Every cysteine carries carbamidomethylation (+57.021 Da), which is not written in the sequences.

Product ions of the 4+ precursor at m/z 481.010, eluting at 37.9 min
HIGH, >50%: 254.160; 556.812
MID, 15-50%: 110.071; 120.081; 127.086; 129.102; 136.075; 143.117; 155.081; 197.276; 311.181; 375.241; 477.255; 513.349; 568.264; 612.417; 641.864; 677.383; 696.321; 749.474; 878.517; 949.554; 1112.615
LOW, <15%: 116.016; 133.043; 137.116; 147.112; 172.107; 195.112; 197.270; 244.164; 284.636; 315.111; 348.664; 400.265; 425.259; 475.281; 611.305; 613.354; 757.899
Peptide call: RPGPCAGIYAEHVLRPK
Confidence: 99%
Mods: only the fixed ones; Chemical formula: C85H137N27O22S; Share of listed intensity explained: 79%; Protein's organism: Homo sapiens
Peak assignments: 147.11 -> y1+, 244.16 -> y2+, 400.27 -> y3+, 513.35 -> y4+, 612.42 -> y5+, 749.47 -> y6+, 375.24 -> y6++, 878.52 -> y7+, 949.55 -> y8+, 475.28 -> y8++, 1112.62 -> y9+, 556.81 -> y9++, 613.35 -> y10++, 641.86 -> y11++, 677.38 -> y12++, 254.16 -> b2+, 311.18 -> b3+, 568.26 -> b5+, 284.64 -> b5++, 696.32 -> b7+, 348.66 -> b7++, 129.10 -> y1-H2O+, 127.09 -> internal PG-CO, 155.08 -> internal PG, 315.11 -> internal GPC, 110.07 -> Imm-H, 133.04 -> Imm-C(cam), 136.08 -> Imm-Y

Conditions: The sample derives from Homo sapiens. Conditions of this sample: strain: HEK293; material: cells; method: SILAC labelling; fraction: 04. Protease used: trypsin. Fragment ions were generated by HCD.